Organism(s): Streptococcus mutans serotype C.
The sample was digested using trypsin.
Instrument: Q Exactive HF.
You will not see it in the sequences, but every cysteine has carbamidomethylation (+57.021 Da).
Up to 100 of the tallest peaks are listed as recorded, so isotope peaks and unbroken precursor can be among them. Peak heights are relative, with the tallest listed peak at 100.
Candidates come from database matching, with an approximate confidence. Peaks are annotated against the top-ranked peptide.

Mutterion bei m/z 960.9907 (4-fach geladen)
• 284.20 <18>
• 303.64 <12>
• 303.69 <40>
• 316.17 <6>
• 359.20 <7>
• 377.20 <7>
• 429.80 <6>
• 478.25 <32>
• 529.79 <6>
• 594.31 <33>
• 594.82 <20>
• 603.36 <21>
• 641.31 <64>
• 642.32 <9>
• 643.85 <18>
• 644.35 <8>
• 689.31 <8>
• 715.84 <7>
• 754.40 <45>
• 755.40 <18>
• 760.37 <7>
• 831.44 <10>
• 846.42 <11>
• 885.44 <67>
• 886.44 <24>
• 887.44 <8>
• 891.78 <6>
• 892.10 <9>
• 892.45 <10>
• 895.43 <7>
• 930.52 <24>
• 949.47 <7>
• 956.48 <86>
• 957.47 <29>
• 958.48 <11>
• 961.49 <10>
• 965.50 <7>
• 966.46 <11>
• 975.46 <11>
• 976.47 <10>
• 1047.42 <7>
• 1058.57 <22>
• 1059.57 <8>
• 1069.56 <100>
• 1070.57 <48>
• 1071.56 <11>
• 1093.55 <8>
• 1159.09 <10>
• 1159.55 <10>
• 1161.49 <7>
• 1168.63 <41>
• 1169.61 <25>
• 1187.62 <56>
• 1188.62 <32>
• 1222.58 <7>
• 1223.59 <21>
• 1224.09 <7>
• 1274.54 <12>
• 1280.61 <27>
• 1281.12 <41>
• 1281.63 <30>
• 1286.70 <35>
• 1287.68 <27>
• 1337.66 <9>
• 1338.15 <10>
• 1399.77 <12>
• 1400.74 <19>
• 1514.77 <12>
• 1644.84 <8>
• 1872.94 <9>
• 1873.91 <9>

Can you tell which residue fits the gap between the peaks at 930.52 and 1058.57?
The gap equals 128.05 and corresponds to glutamine (Q), which has a residue mass of 128.06.

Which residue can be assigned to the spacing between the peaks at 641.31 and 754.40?
The gap is 113.09, which matches leucine or isoleucine (L/I), residue mass 113.08.

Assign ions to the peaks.
- y3 +ETK, 377.20
- y4 +T, 478.25
- y5 +Y, 641.31
- y6 +I, 754.40
- y7 +M, 885.44
- y8 +A, 956.48
- y9 +L, 1069.56
- y10 +V, 1168.63
- b3 +VLA, 284.20
- b5 +YR, 603.36
- b7 +PM, 831.44
- b8 +V, 930.52
- b9 +Q, 1058.57
- b9^2, 529.79
- b10 +E, 1187.62
- b10^2, 594.31
- b11 +V, 1286.70
- b11^2, 643.85
- b12 +L, 1399.77
- b16, 1872.94
- b20^2, 1159.09
- b21^2 +E, 1223.59
- b22^2 +N, 1280.61
- b23^3 +L, 891.78
- y3-H2O, 359.20
- b10-H2O, 1169.61
- b19-NH3^2, 1093.55
- y5 isotope, 642.32
- b11^2 isotope, 644.35
- y6 isotope, 755.40
- y7 isotope, 886.44
- y7 2nd isotope, 887.44
- b9 isotope, 1059.57
- y9 isotope, 1070.57
- b10 isotope, 1188.62
- b21^2 isotope, 1224.09

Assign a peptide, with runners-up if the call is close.
VLAYRPMVQEVLDENDTKTNENLVLAMIYTETK (firm, 99%)